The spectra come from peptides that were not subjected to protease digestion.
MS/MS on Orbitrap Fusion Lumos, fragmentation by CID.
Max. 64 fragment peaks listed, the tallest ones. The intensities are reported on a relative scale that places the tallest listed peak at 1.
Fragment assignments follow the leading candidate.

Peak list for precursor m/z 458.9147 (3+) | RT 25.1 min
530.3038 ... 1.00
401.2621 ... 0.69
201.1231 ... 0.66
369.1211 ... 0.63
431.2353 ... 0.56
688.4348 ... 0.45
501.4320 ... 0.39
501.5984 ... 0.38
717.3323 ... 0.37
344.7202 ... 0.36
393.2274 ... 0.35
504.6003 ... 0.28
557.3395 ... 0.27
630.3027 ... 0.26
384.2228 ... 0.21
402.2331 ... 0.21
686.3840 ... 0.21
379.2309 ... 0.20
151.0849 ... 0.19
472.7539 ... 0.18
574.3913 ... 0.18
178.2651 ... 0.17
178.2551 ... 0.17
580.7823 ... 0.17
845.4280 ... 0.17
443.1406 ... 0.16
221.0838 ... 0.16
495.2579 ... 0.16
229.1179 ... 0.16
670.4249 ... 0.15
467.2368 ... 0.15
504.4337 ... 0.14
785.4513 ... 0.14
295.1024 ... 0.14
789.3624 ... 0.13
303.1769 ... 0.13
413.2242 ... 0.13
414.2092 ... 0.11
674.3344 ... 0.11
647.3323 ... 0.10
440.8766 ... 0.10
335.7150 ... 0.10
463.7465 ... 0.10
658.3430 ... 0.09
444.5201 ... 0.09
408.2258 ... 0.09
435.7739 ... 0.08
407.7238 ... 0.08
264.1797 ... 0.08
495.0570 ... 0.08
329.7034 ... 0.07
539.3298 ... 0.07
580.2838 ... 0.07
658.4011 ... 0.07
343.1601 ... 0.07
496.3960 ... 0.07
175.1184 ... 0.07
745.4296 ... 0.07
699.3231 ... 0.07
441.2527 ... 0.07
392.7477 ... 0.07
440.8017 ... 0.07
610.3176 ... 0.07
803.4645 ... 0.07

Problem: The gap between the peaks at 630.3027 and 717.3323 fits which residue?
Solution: That is a gap of 87.0296, so it matches serine (S) (residue mass 87.0320).

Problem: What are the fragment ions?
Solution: 530.3038 is y4 | 431.2353 is y3 | 717.3323 is b5 | 630.3027 is b4 | 472.7539 is b7^2 | 845.4280 is b6 | 467.2368 is b3 | 303.1769 is y2 | 413.2242 is y3-18 | 414.2092 is y3-17 | 463.7465 is b7-18^2 | 329.7034 is y5^2 | 658.4011 is y5 | 175.1184 is y1 | 745.4296 is y6 | 699.3231 is b5-18

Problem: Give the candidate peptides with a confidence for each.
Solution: RYFYSKVQQR
How sure: 0.99

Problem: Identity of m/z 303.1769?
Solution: m/z 303.1769 is identified as y2, representing the last 2 residues (QR), charge 1+.

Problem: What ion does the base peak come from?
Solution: m/z 530.3038 is assigned as y4, that is, the last 4 residues (VQQR), charge 1+.